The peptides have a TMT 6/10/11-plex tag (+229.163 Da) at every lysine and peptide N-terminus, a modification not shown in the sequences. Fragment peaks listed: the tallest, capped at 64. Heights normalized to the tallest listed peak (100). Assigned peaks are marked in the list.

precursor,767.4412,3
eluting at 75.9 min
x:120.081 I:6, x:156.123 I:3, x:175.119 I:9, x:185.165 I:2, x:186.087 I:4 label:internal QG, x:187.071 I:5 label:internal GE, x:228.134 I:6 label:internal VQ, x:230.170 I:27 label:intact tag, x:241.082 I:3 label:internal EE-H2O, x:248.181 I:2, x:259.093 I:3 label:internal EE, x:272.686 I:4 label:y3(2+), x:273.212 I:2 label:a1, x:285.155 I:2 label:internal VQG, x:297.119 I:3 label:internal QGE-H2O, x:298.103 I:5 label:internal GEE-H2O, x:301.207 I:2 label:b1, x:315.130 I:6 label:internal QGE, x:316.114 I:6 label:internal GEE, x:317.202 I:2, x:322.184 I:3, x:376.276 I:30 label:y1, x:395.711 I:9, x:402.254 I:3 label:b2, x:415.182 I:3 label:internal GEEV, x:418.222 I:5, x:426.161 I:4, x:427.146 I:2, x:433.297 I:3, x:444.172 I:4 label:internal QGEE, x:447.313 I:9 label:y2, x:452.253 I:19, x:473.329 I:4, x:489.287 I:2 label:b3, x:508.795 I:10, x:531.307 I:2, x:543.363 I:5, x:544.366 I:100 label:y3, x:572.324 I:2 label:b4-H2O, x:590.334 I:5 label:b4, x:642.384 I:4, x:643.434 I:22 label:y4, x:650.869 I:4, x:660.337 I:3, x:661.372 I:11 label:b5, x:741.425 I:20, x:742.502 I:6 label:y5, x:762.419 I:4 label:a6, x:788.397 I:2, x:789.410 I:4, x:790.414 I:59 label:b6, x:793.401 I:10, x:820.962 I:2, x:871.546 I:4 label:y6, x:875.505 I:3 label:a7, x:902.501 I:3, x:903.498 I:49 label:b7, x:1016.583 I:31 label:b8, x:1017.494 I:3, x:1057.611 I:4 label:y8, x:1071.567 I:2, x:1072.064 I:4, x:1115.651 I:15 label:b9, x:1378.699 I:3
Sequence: ATSTAELLVQGEEVVPAK - 0.99
PTMs: only the fixed ones; Error: -1.0 ppm; Matched intensity: 74%; Cleavages seen: 16 of 17; From protein: Titin (TTN, A0A5F5PKC5); Taxon: Equus caballus; Precursor neutral mass: 2299.302 Da; Order taken from the database: G11-E12

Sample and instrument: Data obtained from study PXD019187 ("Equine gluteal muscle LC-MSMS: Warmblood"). The sample is from Equus caballus. Sample conditions: strain: Warmblood; material: gluteus medius muscle; mixed groups: myofibrillar myopathy and control horses in one TMT10 set; extract: RIPA buffer protein extract, tryptic peptides. Proteolytic enzyme: trypsin. MS used: Q Exactive HF.